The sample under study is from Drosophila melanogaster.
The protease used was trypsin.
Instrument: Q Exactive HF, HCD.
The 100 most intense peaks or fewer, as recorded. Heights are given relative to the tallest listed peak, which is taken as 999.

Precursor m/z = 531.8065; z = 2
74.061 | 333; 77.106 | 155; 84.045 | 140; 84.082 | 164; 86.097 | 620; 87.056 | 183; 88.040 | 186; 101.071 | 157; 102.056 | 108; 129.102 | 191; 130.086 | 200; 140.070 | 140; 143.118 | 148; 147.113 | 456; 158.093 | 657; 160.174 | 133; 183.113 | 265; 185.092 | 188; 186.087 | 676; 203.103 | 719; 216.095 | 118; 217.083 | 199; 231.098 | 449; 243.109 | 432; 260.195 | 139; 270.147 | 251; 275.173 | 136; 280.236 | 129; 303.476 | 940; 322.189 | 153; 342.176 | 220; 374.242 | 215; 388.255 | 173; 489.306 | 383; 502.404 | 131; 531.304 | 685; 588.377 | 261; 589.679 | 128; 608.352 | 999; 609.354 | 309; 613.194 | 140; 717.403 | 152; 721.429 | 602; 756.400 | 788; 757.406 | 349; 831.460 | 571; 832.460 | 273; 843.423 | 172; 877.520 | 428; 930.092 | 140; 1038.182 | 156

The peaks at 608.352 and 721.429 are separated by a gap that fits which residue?
It works out to 113.077, which fits leucine or isoleucine (L/I) (residue mass 113.084).

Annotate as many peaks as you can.
immonium Q-NH3 84.05, immonium K-NH3 84.08, immonium L/I 86.10, a1 87.06, immonium Q 101.07, y1-H2O 129.10, y1-NH3 130.09, y1 147.11, a2 158.09, b2 186.09, b3 243.11, y2 275.17, b4 342.18, y3 374.24, y5 608.35, y5 13C 609.35, y6 721.43, y8 877.52

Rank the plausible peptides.
NAGVLPHVQK
Certainty: 0.99

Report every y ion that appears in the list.
y1, y2, y3, y5, y6 and y8.